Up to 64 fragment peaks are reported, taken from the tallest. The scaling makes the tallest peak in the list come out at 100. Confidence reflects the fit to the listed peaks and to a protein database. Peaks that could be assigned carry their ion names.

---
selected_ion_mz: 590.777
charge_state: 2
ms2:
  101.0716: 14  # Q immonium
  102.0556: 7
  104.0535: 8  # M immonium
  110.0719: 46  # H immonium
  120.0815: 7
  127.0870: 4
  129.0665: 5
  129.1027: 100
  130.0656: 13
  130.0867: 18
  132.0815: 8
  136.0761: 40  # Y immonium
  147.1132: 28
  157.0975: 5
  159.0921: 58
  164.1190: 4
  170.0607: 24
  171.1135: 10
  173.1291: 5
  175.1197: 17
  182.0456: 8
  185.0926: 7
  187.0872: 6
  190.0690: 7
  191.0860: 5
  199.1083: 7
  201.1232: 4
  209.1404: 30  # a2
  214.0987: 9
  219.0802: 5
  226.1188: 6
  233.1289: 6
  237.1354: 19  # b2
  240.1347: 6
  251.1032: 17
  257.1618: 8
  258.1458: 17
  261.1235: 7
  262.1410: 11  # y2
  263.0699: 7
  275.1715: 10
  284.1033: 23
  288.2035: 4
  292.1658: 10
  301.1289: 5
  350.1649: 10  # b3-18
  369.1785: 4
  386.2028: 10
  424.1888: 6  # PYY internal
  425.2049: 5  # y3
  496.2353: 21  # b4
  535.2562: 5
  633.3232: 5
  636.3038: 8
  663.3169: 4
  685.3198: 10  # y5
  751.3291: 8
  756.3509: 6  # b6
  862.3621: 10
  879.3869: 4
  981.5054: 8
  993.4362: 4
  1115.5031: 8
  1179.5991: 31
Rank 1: HVMQPYYKD
Certainty: 50%

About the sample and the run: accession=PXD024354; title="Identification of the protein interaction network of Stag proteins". Source organism: Homo sapiens. Experimental condition: strain: HCT116 RAD21-mAID-mClover OsTIR1; material: chromatin-bound protein immunoprecipitate. Protein cleavage by trypsin. Spectra were acquired on Q Exactive. The peak lists were processed by MaxQuant, which moves fragments of known charge to their 1+ m/z.